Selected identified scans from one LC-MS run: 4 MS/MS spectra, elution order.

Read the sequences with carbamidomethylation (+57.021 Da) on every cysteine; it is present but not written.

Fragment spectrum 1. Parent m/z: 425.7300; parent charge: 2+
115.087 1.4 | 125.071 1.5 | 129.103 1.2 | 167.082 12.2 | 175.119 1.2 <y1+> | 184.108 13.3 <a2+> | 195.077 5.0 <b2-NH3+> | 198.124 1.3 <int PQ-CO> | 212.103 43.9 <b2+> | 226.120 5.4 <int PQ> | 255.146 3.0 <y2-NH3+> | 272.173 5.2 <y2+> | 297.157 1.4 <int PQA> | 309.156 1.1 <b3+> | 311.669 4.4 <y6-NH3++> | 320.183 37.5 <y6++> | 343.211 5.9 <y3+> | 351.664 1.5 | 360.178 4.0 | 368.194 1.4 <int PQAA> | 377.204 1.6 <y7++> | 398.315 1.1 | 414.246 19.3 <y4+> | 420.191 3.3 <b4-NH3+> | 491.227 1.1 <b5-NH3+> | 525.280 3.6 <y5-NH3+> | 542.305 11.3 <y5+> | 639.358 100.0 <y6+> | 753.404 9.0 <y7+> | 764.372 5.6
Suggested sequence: PNPQAAPR
Est. probability: 99%
Other contenders: nothing close

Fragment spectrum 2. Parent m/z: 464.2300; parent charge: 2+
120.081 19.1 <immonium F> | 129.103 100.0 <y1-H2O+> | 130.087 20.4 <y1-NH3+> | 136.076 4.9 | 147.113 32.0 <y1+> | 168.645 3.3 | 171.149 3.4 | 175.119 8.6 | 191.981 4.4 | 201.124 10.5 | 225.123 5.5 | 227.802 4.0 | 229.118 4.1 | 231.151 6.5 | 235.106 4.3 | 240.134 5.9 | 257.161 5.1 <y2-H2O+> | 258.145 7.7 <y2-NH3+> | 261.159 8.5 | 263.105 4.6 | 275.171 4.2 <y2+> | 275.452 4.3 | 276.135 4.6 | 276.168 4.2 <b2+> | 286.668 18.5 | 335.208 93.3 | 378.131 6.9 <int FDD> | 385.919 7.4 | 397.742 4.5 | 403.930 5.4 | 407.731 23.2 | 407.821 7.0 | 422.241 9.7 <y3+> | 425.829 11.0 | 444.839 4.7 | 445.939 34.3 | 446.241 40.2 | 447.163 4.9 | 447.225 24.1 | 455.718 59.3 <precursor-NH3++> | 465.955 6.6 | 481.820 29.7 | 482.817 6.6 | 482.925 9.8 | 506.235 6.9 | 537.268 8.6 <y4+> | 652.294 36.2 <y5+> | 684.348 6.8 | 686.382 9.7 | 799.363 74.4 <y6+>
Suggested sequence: KFDDFQK
Est. probability: 90%
Other contenders: nothing close

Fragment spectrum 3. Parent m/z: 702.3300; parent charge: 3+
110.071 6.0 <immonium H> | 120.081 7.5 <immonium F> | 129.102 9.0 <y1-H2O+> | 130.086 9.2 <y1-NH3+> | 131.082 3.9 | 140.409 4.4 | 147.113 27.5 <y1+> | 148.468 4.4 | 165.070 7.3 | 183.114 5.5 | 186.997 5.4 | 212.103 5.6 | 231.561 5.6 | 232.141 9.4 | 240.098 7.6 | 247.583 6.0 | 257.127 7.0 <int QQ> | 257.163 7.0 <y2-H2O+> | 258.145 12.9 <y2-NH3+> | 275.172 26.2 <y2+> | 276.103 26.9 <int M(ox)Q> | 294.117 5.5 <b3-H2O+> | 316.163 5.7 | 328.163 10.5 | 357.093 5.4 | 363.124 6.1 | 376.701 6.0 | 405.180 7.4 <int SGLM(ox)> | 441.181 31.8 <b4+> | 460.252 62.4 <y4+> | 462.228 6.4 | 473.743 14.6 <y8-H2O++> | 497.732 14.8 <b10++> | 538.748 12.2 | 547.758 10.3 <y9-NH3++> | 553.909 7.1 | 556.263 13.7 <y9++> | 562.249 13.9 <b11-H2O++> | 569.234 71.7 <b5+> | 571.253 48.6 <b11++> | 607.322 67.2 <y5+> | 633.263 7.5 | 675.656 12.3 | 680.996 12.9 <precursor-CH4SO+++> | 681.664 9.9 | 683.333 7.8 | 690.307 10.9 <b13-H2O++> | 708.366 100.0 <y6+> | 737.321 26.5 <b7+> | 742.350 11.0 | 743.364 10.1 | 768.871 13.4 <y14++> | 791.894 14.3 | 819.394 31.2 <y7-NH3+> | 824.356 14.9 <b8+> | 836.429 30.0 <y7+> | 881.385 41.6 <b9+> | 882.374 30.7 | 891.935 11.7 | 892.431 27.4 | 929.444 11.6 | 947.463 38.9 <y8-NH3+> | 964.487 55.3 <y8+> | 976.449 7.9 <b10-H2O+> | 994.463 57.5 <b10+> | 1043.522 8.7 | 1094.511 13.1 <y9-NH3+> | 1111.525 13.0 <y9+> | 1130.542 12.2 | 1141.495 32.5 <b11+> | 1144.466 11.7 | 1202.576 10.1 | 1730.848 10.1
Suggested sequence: SSHEQPASGLM(ox)QQTFGQQK
Est. probability: 99%
Other contenders: nothing close

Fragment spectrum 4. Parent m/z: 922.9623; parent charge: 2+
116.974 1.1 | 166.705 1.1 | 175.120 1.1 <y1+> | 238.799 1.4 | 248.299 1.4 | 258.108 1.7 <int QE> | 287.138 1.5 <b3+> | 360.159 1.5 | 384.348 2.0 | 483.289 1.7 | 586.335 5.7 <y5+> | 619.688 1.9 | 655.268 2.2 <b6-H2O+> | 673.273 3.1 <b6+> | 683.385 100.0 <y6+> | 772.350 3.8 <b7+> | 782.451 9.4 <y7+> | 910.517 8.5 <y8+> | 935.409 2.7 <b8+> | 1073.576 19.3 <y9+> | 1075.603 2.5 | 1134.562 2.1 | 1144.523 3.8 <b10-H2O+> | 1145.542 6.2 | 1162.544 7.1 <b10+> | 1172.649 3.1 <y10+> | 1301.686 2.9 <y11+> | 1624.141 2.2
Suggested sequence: GTQEQEVYQVPPSVQR
Est. probability: 99%
Other contenders: nothing close

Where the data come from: The sample comes from Homo sapiens. The fragments were produced by HCD.